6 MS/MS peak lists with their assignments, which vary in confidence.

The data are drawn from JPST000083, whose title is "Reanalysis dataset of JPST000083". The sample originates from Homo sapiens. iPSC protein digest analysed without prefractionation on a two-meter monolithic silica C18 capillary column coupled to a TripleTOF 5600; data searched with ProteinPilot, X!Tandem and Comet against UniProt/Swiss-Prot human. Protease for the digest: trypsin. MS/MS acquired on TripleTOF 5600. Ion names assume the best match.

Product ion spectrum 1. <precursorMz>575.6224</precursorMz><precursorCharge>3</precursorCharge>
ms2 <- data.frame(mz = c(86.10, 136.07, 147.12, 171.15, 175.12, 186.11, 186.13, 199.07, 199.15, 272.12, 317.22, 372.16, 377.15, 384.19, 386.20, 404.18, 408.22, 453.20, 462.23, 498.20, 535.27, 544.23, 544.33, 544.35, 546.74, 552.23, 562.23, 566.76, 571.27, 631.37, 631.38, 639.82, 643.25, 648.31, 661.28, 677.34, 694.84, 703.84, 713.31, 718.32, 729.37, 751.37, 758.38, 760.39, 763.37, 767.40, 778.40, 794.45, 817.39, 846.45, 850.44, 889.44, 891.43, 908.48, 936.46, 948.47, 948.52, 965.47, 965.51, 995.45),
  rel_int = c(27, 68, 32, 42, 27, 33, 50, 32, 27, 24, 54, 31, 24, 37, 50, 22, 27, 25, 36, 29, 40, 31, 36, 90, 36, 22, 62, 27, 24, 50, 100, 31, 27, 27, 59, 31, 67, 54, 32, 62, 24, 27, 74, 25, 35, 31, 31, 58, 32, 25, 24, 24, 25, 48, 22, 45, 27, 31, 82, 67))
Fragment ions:
mz,ion
147.12,y1
317.22,y3
544.35,y6
631.38,y7
794.45,y8
908.48,y9
965.51,y10
199.15,b2
817.39,b9
171.15,a2
86.10,imm. L/I
136.07,imm. Y
Potential peptides:
  VVC[+57.0215]SSGAVGNYSGGLAVK	0.90
Modifications: carbamidomethylation on C3; Molecular formula: C73H121N21O25S; Monoisotopic mass: 1723.8563 Da; Intensity explained: 28%; Bonds covered: 8 of 17; Stretches of unproven order: C3-V8, G13-L15, A16-V17

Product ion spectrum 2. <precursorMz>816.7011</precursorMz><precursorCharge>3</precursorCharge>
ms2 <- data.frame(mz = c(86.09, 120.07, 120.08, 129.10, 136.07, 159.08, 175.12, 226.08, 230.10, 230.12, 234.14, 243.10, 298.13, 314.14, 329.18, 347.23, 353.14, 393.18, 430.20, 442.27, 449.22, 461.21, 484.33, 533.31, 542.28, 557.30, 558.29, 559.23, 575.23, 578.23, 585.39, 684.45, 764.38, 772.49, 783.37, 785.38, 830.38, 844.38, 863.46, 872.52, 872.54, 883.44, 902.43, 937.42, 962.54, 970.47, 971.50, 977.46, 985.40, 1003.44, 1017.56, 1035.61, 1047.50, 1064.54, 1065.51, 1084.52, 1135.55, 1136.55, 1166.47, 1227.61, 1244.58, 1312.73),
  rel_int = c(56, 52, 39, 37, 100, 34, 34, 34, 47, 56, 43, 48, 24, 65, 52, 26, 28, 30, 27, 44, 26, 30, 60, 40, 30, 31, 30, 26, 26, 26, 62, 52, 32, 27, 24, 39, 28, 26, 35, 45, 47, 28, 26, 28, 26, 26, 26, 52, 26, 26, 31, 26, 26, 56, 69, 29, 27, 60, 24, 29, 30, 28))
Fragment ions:
mz,ion
234.14,y2
347.23,y3
533.31,y4
977.46,y8
1135.55,y10
230.12,b2
329.18,b3
442.27,b4
557.30,b5
1166.47,b10
985.40,b9-H2O
542.28,NQWL internal
136.07,imm. Y
Potential peptides:
  TQVIDDESDYFASDSNQWLSK	0.99
Modifications: none; Molecular formula: C106H154N26O41; Monoisotopic mass: 2447.0765 Da; Intensity explained: 24%; Bonds covered: 10 of 20; Stretches of unproven order: T1-Q2, D6-Y10, A12-S13, D14-Q17, S20-K21

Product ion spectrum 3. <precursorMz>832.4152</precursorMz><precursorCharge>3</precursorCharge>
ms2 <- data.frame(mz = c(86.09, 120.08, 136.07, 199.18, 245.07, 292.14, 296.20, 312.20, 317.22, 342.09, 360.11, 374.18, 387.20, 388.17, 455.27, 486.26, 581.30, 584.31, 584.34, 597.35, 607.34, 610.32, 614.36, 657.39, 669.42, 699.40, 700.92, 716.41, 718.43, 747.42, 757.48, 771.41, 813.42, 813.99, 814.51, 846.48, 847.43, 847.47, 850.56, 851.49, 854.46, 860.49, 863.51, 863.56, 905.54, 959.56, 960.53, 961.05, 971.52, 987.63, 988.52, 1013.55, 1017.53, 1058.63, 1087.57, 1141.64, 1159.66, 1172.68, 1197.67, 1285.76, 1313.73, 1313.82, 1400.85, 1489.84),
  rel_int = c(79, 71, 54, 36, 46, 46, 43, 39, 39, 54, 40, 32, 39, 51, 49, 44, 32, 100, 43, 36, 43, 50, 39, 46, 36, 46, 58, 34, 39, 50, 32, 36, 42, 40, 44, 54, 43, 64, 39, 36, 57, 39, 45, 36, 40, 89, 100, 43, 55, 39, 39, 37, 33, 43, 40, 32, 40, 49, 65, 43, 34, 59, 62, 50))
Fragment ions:
mz,ion
610.32,y6
1489.84,y14
960.53,y18 2+
360.11,b3
Potential peptides:
  EDDESPGLYGFLNVIVHSATGFK	0.60

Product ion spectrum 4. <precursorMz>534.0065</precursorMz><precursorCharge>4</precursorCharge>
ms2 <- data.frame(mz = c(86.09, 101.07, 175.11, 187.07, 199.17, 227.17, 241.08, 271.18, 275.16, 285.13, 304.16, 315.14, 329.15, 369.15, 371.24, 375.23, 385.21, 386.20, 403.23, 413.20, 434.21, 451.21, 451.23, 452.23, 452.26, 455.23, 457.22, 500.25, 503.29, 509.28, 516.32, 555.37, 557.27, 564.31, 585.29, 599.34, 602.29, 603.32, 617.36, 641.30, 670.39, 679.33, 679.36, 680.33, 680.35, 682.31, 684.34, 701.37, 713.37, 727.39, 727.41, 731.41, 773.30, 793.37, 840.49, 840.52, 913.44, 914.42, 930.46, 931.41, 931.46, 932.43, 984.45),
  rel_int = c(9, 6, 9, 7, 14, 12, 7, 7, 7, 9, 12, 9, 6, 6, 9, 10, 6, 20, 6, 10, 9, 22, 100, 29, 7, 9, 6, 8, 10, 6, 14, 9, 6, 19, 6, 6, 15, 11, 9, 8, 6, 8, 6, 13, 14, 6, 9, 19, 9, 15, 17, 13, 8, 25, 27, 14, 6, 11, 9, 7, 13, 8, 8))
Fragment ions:
mz,ion
403.23,y3
516.32,y4
617.36,y5
731.41,y6
315.14,b3
773.30,b7
386.20,y3-NH3
86.09,imm. L/I
Potential peptides:
  DAQAEEEIKQEMNTLQQK	0.90
Modifications: none; Molecular formula: C87H145N25O35S; Monoisotopic mass: 2132.0056 Da; Intensity explained: 12%; Bonds covered: 6 of 17; Stretches of unproven order: D1-Q3, A4-E7, I8-M12, Q16-K18

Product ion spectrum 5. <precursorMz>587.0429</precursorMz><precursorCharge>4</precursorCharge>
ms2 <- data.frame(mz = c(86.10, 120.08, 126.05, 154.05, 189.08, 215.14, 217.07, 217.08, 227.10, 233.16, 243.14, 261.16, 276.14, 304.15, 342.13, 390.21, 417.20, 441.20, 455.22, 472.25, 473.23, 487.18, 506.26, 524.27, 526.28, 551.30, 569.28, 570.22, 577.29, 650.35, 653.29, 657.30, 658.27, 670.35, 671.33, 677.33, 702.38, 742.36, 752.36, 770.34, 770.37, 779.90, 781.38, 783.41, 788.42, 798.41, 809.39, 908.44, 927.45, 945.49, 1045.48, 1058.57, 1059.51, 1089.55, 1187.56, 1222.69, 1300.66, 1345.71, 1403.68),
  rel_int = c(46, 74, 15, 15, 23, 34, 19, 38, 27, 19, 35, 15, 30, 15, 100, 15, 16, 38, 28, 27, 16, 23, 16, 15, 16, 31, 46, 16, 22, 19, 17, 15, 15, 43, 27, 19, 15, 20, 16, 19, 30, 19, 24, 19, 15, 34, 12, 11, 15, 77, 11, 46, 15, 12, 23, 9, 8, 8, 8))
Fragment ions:
mz,ion
472.25,y4
670.35,y6
798.41,y7
945.49,y8
473.23,y8 2+
1058.57,y9
1300.66,y11
788.42,y14 2+
217.08,b2
770.37,b7
1045.48,b10
455.22,y4-NH3
781.38,y7-NH3
927.45,y8-H2O
779.90,y14-NH3 2+
189.08,a2
276.14,AGF internal
86.10,imm. L/I
120.08,imm. F
Potential peptides:
  SEVPEDLAGFIELFQTPSHTK	0.90
Modifications: none; Molecular formula: C106H161N25O35; Monoisotopic mass: 2344.1587 Da; Intensity explained: 42%; Bonds covered: 8 of 20; Stretches of unproven order: S1-E2, V3-L7, A8-F10, I11-E12, T16-P17, S18-K21

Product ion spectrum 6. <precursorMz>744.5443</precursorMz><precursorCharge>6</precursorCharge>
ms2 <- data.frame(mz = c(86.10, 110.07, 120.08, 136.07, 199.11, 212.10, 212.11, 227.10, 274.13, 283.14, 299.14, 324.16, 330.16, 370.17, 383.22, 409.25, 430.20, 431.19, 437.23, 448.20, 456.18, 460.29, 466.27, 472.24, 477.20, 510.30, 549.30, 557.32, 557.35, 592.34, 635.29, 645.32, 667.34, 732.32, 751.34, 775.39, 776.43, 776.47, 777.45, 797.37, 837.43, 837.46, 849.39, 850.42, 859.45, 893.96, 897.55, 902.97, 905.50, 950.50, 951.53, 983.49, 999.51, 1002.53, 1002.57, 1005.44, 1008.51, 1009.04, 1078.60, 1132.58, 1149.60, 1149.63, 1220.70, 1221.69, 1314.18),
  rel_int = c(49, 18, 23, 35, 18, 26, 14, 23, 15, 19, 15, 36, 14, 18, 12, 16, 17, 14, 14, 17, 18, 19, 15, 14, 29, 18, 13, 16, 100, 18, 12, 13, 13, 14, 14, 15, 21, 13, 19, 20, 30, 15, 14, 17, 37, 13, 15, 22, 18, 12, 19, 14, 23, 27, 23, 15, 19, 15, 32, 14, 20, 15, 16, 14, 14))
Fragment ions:
mz,ion
837.43,y6
950.50,y7
1078.60,y8
1149.60,y9
775.39,y13 2+
859.45,y15 2+
902.97,y16 2+
1008.51,y18 2+
274.13,b2
635.29,b5
849.39,b7
1132.58,y9-NH3
850.42,y15-H2O 2+
893.96,y16-H2O 2+
999.51,y18-H2O 2+
1005.44,b9-H2O
299.14,PNS internal
477.20,PTYD internal
86.10,imm. L/I
Potential peptides:
  WSPTYDVSSILTSIQSLLDEPNPNSPANSQAAQLYQENKR	0.60